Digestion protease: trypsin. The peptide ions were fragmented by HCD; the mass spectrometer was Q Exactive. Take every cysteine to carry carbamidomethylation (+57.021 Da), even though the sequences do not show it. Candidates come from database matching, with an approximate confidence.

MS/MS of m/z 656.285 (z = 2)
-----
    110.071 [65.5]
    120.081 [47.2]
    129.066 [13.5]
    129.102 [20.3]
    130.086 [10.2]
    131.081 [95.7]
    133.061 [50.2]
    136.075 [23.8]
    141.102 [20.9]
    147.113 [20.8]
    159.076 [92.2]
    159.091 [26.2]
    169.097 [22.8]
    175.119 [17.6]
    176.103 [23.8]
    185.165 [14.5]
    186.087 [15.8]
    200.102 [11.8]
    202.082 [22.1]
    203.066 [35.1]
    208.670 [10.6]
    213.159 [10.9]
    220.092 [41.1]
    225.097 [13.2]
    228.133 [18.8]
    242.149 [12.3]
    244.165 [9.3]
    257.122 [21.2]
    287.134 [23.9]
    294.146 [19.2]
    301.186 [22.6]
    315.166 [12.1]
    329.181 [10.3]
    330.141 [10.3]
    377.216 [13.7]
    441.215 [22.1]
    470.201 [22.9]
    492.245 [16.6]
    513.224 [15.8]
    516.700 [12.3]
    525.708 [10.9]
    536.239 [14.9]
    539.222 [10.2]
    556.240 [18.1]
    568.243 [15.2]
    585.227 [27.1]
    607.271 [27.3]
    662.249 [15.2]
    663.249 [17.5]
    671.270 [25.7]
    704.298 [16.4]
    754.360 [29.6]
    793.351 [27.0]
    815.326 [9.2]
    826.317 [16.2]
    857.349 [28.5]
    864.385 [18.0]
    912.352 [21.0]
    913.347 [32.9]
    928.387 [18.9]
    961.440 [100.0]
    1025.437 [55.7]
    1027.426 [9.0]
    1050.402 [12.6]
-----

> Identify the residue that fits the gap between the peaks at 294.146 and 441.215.
The residue mass of phenylalanine (F) is 147.068, which matches the gap of 147.069.

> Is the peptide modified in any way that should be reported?
Yep: oxidation on M10.

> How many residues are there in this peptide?
Residue count: 11.

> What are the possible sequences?
SAQPAWDDFM[+15.9949]K, confident

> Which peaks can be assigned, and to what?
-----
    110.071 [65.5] none
    120.081 [47.2] imm(F)
    129.066 [13.5] none
    129.102 [20.3] y(1)-H2O
    130.086 [10.2] y(1)-NH3
    131.081 [95.7] a(2)
    133.061 [50.2] none
    136.075 [23.8] none
    141.102 [20.9] none
    147.113 [20.8] y(1)
    159.076 [92.2] b(2)
    159.091 [26.2] imm(W)
    169.097 [22.8] none
    175.119 [17.6] none
    176.103 [23.8] none
    185.165 [14.5] none
    186.087 [15.8] none
    200.102 [11.8] none
    202.082 [22.1] none
    203.066 [35.1] none
    208.670 [10.6] none
    213.159 [10.9] none
    220.092 [41.1] none
    225.097 [13.2] none
    228.133 [18.8] none
    242.149 [12.3] none
    244.165 [9.3] none
    257.122 [21.2] none
    287.134 [23.9] b(3)
    294.146 [19.2] y(2)
    301.186 [22.6] none
    315.166 [12.1] none
    329.181 [10.3] none
    330.141 [10.3] none
    377.216 [13.7] y(3)-CH4SO
    441.215 [22.1] y(3)
    470.201 [22.9] internal-PAWD
    492.245 [16.6] y(4)-CH4SO
    513.224 [15.8] y(8)++
    516.700 [12.3] none
    525.708 [10.9] none
    536.239 [14.9] none
    539.222 [10.2] y(4)-NH3
    556.240 [18.1] y(4)
    568.243 [15.2] y(9)-H2O++
    585.227 [27.1] internal-PAWDD
    607.271 [27.3] y(5)-CH4SO
    662.249 [15.2] none
    663.249 [17.5] none
    671.270 [25.7] y(5)
    704.298 [16.4] none
    754.360 [29.6] none
    793.351 [27.0] y(6)-CH4SO
    815.326 [9.2] none
    826.317 [16.2] none
    857.349 [28.5] y(6)
    864.385 [18.0] y(7)-CH4SO
    912.352 [21.0] none
    913.347 [32.9] none
    928.387 [18.9] y(7)
    961.440 [100.0] y(8)-CH4SO
    1025.437 [55.7] y(8)
    1027.426 [9.0] none
    1050.402 [12.6] none
-----

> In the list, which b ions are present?
b2 and b3.

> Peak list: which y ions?
y1, y2, y3, y4, y5, y6, y7 and y8.

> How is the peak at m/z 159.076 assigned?
The identity of the m/z 159.076 peak is b(2): the first 2 residues (SA), charge 1+.